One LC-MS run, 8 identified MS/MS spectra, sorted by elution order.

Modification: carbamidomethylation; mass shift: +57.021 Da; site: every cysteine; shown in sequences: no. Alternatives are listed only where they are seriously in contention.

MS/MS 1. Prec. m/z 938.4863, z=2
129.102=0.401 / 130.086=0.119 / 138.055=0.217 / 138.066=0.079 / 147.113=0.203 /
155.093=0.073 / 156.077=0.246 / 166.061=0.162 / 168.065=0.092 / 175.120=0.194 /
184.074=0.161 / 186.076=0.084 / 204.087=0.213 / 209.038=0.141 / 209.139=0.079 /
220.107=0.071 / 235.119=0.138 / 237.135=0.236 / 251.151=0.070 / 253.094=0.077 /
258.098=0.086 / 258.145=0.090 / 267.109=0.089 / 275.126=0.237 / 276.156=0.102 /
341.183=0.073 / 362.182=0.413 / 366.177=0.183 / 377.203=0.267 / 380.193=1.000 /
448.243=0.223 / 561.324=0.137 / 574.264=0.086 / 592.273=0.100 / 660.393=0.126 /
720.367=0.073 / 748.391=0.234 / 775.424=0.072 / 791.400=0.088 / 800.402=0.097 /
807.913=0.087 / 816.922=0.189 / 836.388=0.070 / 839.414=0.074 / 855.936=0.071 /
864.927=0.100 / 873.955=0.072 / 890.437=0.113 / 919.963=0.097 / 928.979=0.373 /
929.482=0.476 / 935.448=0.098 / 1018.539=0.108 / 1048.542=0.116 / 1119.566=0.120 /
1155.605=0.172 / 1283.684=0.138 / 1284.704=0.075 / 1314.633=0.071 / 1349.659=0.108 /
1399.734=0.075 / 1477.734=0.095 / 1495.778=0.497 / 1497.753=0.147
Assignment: ELHPDKHKDDVLATEK via the M+1 peak (near certain)
Modified residues: none | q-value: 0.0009 | Source protein: DnaJ homolog dnj-20 (M514_01959, A0A085NJE8) | Protein positions: 104-119 | Order not shown by the fragments: E1-L2, P4-D5
Peaks accounted for: 380.193 -> b3, 1495.778 -> y13, 929.482 -> parent-NH3^2, 362.182 -> b3-H2O, 129.102 -> y1-H2O, 928.979 -> parent-H2O^2, 377.203 -> y3, 748.391 -> y13^2, 448.243 -> y4, 147.113 -> y1, 816.922 -> y14^2, 1155.605 -> y10, 1283.684 -> y11, 235.119 -> internal HP, 561.324 -> y5, 660.393 -> y6, 130.086 -> y1-NH3, 890.437 -> y8, 1018.539 -> y9, 276.156 -> y2, 864.927 -> b15^2, 592.273 -> b5, 800.402 -> b14^2, 258.145 -> y2-H2O, 791.400 -> b14-H2O^2, 807.913 -> y14-H2O^2, 574.264 -> b5-H2O, 839.414 -> b7-H2O, 341.183 -> internal PDK, 720.367 -> b6, 775.424 -> y7, 1314.633 -> b11, 855.936 -> b15-H2O^2, 251.151 -> internal LH

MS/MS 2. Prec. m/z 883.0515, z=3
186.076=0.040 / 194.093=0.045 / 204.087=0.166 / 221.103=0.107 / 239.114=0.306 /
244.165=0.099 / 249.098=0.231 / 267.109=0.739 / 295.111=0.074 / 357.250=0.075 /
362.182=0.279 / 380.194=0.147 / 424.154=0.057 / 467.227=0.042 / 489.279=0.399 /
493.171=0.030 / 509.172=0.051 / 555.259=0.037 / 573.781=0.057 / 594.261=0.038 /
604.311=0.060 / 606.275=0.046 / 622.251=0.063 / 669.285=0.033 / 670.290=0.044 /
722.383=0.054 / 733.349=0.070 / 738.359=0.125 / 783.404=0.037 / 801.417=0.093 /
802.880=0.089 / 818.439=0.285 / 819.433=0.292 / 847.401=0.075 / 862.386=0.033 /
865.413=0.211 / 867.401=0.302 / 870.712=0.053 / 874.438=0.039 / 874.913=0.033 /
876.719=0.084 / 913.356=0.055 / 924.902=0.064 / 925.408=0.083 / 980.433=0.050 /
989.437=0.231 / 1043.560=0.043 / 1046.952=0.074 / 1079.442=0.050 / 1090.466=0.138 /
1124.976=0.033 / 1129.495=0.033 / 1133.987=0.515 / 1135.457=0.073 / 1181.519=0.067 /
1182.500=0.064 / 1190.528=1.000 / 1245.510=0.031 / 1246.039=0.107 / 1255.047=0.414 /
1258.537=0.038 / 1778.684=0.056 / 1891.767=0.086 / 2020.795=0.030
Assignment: HEISSDEDEESIERQEEDQSVR via the M+1 peak (near certain)
Modified residues: none | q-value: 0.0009 | Source protein: L-type lectin-like domain-containing protein (M513_05374, A0A085M8X3) | Protein positions: 296-317 | Order not shown by the fragments: E7-D8, S11-E13, R14-Q15, Q19-R22
Peaks accounted for: 1190.528 -> y20^2, 267.109 -> b2, 1133.987 -> y19^2, 1255.047 -> y21^2, 489.279 -> y4, 239.114 -> a2, 867.401 -> y14^2, 362.182 -> b3-H2O, 249.098 -> b2-H2O, 989.437 -> y16^2, 380.194 -> b3, 1090.466 -> y18^2, 738.359 -> y12^2, 1246.039 -> y21-H2O^2, 802.880 -> y13^2, 876.719 -> parent-H2O^3, 1046.952 -> y17^2, 733.349 -> y6, 1181.519 -> y20-H2O^2, 604.311 -> y5, 573.781 -> y9^2, 913.356 -> b8, 1079.442 -> b18^2, 980.433 -> y16-H2O^2, 670.290 -> b6 isotope, 467.227 -> b4, 862.386 -> y7, 669.285 -> b6, 1124.976 -> y19-H2O^2

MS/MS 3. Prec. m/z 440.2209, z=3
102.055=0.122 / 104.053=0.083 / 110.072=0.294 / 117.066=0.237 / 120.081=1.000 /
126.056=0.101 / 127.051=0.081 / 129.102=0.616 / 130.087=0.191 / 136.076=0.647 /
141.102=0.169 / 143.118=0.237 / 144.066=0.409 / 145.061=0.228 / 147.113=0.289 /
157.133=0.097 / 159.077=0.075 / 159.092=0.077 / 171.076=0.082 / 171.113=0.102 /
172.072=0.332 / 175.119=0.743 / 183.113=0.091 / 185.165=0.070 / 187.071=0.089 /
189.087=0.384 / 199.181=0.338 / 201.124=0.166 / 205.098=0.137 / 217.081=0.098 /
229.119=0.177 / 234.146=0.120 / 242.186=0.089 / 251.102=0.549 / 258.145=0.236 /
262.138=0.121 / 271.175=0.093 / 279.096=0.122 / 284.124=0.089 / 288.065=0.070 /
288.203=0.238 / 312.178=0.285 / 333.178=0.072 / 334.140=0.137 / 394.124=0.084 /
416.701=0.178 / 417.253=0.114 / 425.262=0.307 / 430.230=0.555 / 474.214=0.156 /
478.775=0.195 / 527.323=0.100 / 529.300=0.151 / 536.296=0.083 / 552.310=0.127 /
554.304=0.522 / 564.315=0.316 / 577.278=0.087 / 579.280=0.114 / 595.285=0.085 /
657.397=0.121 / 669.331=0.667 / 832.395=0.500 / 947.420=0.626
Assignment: SGLIDYDELHR via the M+1 peak (near certain)
Modified residues: none | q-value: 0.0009 | Source protein: Serine hydroxymethyltransferase (M513_11586, A0A085LRE6) | Protein positions: 221-231 | Order not shown by the fragments: S1-G2
Peaks accounted for: 175.119 -> y1, 669.331 -> y5, 136.076 -> Y immonium, 947.420 -> y7, 554.304 -> y4, 832.395 -> y6, 425.262 -> y3, 110.072 -> H immonium, 312.178 -> y2, 117.066 -> a2, 258.145 -> b3, 145.061 -> b2, 416.701 -> y6^2, 474.214 -> y7^2, 102.055 -> E immonium, 394.124 -> internal DYD, 536.296 -> y4-H2O, 127.051 -> b2-H2O

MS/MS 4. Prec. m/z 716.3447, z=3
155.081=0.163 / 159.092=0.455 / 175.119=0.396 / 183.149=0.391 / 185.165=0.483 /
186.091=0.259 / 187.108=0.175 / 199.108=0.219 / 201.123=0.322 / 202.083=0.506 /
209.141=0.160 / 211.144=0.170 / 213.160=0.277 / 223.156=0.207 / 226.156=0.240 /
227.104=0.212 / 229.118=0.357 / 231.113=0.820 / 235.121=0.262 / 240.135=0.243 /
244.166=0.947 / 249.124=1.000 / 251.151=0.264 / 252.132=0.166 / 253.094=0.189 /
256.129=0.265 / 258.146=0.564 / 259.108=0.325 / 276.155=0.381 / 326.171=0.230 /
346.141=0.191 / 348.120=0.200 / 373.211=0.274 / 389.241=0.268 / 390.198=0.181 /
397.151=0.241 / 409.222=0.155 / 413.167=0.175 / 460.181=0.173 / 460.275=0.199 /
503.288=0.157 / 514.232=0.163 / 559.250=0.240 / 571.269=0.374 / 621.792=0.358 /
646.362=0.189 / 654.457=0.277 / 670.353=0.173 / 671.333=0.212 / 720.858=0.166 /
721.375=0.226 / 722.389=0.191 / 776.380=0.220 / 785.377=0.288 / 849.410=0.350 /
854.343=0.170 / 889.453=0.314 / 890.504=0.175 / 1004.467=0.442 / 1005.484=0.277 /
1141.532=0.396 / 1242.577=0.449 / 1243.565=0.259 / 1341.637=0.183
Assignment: EFSNVEVVTHDNEWALEK via the M+1 peak (near certain)
Modified residues: none | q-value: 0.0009 | Order not shown by the fragments: E1-V5, N12-E13, E17-K18
Peaks accounted for: 249.124 -> a2, 258.146 -> y2-H2O, 202.083 -> internal SN, 159.092 -> W immonium, 1242.577 -> y10, 1004.467 -> y8, 1141.532 -> y9, 276.155 -> y2, 571.269 -> y9^2, 621.792 -> y10^2, 229.118 -> internal VE, 259.108 -> b2-H2O, 201.123 -> internal VT, 889.453 -> y7, 785.377 -> y13^2, 1005.484 -> b9, 389.241 -> y3, 559.250 -> b5-H2O, 776.380 -> y13-H2O^2, 671.333 -> y11^2, 460.275 -> y4, 346.141 -> b3-H2O, 646.362 -> y5, 253.094 -> internal HD, 1341.637 -> y11, 460.181 -> b4-H2O, 720.858 -> y12^2

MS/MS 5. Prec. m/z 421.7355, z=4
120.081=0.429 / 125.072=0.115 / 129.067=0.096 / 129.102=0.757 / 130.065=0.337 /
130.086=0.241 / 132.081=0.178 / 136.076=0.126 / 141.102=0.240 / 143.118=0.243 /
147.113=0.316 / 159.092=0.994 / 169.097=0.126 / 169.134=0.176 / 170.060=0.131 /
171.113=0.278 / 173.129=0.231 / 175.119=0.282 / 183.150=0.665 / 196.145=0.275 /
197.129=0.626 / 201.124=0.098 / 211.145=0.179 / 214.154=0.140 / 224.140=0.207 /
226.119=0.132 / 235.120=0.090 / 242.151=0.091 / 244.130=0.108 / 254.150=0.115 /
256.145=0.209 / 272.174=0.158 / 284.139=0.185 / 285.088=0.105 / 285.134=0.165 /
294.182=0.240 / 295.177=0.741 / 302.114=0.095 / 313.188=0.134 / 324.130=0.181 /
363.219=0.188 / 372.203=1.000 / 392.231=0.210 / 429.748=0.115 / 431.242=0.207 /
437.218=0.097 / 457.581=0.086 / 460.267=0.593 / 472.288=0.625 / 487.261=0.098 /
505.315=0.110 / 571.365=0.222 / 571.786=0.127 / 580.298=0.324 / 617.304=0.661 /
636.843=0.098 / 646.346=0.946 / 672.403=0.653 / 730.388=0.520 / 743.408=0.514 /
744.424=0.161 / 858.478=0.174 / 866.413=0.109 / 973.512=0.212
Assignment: QLAPIWDKLGEHFK via the M+2 peak (near certain)
Modified residues: none | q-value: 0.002 | Source protein: Protein disulfide-isomerase (M513_06612, A0A085N2H7) | Protein positions: 398-411 | Order not shown by the fragments: Q1-L2, G10-E11
Peaks accounted for: 159.092 -> W immonium, 129.102 -> y1-H2O, 295.177 -> b3-H2O, 617.304 -> y5, 730.388 -> y6, 120.081 -> F immonium, 580.298 -> y9^2, 147.113 -> y1, 130.086 -> y1-NH3, 294.182 -> y2, 973.512 -> y8, 392.231 -> b4-H2O, 224.140 -> b2-H2O, 431.242 -> y3, 324.130 -> internal GEH, 858.478 -> y7, 214.154 -> a2, 313.188 -> b3, 571.786 -> y9-NH3^2, 429.748 -> y7^2, 505.315 -> b5-H2O, 487.261 -> y8^2, 636.843 -> y10^2, 437.218 -> internal LGEH, 242.151 -> b2

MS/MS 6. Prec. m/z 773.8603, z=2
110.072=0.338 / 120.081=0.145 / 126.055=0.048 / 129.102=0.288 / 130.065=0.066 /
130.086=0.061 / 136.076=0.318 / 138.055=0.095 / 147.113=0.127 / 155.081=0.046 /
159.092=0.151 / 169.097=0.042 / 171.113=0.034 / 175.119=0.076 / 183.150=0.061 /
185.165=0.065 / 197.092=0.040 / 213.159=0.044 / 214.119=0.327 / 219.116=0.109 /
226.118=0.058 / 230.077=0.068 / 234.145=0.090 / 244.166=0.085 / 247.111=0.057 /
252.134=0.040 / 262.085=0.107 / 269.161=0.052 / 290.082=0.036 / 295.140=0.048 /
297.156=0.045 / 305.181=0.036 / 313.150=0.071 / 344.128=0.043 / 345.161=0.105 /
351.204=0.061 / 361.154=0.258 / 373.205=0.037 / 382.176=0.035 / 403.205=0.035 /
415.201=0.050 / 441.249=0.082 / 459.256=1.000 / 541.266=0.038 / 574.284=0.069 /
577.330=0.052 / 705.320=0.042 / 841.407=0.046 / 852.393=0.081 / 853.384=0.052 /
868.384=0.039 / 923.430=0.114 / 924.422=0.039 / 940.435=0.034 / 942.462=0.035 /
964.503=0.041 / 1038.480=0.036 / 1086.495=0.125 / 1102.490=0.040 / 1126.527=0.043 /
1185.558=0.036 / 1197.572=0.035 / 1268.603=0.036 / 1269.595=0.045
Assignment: VNM[Oxidation]VYAFMDPGASK via the M+1 peak (near certain)
Modified residues: oxidation on M3 | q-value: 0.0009 | Source protein: Major sperm protein (M513_10779, A0A085MYI8) | Protein positions: 52-65 | Order not shown by the fragments: V1-N2, P10-G11
Peaks accounted for: 459.256 -> y5, 214.119 -> b2, 136.076 -> Y immonium, 129.102 -> y1-H2O, 361.154 -> b3, 120.081 -> F immonium, 147.113 -> y1, 1086.495 -> y10, 923.430 -> y9, 219.116 -> internal M[Oxidation]V-CO, 262.085 -> internal NM[Oxidation], 234.145 -> y2, 441.249 -> y5-H2O, 852.393 -> y8, 313.150 -> internal PGAS, 574.284 -> y6, 130.086 -> y1-NH3, 226.118 -> internal PGA, 247.111 -> internal M[Oxidation]V, 155.081 -> internal PG, 297.156 -> b3-CH4SO, 344.128 -> b3-NH3, 705.320 -> y7, 197.092 -> b2-NH3, 305.181 -> y3, 1268.603 -> y12-CH4SO, 1185.558 -> y11, 382.176 -> internal YAF

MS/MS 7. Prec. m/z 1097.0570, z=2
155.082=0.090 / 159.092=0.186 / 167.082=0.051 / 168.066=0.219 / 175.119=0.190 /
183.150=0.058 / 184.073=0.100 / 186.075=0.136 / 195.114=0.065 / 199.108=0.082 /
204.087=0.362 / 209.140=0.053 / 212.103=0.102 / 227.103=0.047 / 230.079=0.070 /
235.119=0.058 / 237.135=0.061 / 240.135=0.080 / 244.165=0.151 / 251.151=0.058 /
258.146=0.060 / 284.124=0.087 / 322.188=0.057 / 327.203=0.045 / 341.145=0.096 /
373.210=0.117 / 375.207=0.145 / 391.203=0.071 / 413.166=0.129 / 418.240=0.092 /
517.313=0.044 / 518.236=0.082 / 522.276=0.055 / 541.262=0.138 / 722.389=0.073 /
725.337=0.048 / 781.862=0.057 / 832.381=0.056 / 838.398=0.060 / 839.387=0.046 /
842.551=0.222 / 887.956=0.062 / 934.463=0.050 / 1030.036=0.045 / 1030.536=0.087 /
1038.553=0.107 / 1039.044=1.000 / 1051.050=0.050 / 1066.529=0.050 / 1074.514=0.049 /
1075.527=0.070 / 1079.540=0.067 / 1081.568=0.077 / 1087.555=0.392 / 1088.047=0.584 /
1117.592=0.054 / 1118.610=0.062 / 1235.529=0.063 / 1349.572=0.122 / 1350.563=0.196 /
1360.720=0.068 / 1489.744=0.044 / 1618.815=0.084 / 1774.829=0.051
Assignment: DSSKREELECDVLLVSVGR via the M+2 peak (very likely)
Modified residues: only the fixed ones | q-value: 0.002 | Order not shown by the fragments: S2-E7, L8-E9, C10-D11, V12-L14, S16-G18
Peaks accounted for: 1087.555 -> parent-NH3^2, 842.551 -> y8, 175.119 -> y1, 1349.572 -> b11, 1038.553 -> y18^2, 418.240 -> y4, 1030.536 -> y18-NH3^2 isotope, 1075.527 -> b9 isotope, 832.381 -> b7, 1117.592 -> y10, 1074.514 -> b9, 1030.036 -> y18-NH3^2, 517.313 -> y5

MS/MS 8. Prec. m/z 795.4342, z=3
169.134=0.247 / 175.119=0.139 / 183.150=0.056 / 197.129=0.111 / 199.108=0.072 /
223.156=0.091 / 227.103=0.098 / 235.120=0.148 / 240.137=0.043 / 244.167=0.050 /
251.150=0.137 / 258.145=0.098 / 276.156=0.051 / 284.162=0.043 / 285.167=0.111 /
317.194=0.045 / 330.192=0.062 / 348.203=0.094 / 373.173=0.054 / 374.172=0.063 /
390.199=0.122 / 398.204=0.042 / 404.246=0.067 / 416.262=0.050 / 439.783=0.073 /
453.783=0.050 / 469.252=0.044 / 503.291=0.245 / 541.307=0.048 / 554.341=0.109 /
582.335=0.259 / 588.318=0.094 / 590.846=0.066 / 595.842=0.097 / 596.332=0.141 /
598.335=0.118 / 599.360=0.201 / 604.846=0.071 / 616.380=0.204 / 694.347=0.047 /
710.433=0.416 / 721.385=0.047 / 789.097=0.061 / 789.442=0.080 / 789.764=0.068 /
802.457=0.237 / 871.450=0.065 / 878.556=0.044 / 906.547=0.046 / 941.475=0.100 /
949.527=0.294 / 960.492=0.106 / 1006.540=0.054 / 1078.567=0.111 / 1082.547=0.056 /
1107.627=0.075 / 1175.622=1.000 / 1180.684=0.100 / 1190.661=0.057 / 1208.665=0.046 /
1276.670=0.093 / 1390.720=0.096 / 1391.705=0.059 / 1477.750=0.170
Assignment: RQPSLKPVSNTPEFWLSVAAR via the M+1 peak (near certain)
Modified residues: none | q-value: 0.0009 | Order not shown by the fragments: R1-Q2, P3-S4
Peaks accounted for: 1175.622 -> y10, 710.433 -> b6, 949.527 -> y8, 582.335 -> b5, 169.134 -> internal PV-CO, 503.291 -> y5, 802.457 -> y7, 616.380 -> y6, 1477.750 -> y13, 596.332 -> b11-NH3^2, 175.119 -> y1, 1078.567 -> y9, 197.129 -> internal PV, 285.167 -> b2, 554.341 -> a5, 1180.684 -> a11, 227.103 -> internal PE, 258.145 -> internal SVA, 595.842 -> b11-H2O^2, 1390.720 -> y12, 588.318 -> y10^2, 1276.670 -> y11, 1107.627 -> b10, 199.108 -> internal TP, 604.846 -> b11^2, 404.246 -> b7^2, 374.172 -> internal PEF, 789.097 -> parent-H2O^3, 1190.661 -> b11-H2O, 453.783 -> b8^2, 416.262 -> y4, 1208.665 -> b11, 906.547 -> b8, 317.194 -> y3, 469.252 -> b4, 878.556 -> a8, 284.162 -> internal PVS, 240.137 -> internal SVA-H2O, 398.204 -> internal PVSN

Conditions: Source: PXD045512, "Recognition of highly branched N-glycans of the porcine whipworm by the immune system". The sample comes from Trichuris suis. SDS-PAGE band excised, reduced, alkylated, in-gel trypsin digestion; nano-LC on Acclaim PepMap C18 (25 cm) with acetonitrile/formic acid gradient; Q Exactive HF Orbitrap, positive mode, top-10 HCD data-dependent acquisition. Digestion of the proteins employed trypsin.